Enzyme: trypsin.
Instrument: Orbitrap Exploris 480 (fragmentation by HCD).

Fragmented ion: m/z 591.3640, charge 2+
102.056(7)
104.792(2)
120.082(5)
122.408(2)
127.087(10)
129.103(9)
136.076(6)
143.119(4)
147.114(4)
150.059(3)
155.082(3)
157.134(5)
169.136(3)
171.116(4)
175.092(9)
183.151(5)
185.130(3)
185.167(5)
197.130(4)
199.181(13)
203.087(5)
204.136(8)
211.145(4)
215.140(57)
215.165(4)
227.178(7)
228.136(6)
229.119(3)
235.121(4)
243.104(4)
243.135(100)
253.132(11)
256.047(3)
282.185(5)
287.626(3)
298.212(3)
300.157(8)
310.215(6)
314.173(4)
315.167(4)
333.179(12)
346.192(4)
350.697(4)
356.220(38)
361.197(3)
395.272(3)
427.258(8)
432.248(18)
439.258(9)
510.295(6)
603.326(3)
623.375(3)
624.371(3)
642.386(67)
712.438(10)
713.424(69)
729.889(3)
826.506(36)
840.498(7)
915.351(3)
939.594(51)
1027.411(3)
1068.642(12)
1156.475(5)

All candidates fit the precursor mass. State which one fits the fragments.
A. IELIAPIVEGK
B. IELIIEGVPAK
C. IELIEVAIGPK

Selected: A, IELIAPIVEGK. b and y ions matched: 11 for A, 7 for B and 7 for C.

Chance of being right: 99%
Assignments: immonium E at 102.056 | y1-H2O at 129.103 | y1 at 147.114 | int. IA-CO at 157.134 | int. PI-CO at 183.151 | int. IA at 185.130 | int. LI-CO at 199.181 | y2 at 204.136 | int. PI at 211.145 | a2 at 215.140 | int. LI at 227.178 | int. VE at 229.119 | b2 at 243.135 | int. IAP at 282.185 | int. LIA at 298.212 | int. PIV at 310.215 | y3-H2O at 315.167 | y3 at 333.179 | b3 at 356.220 | int. ELIA at 427.258 | y4 at 432.248 | int. PIVE at 439.258 | y6-H2O at 624.371 | y6 at 642.386 | y7 at 713.424 | y8 at 826.506 | y9 at 939.594 | y10 at 1068.642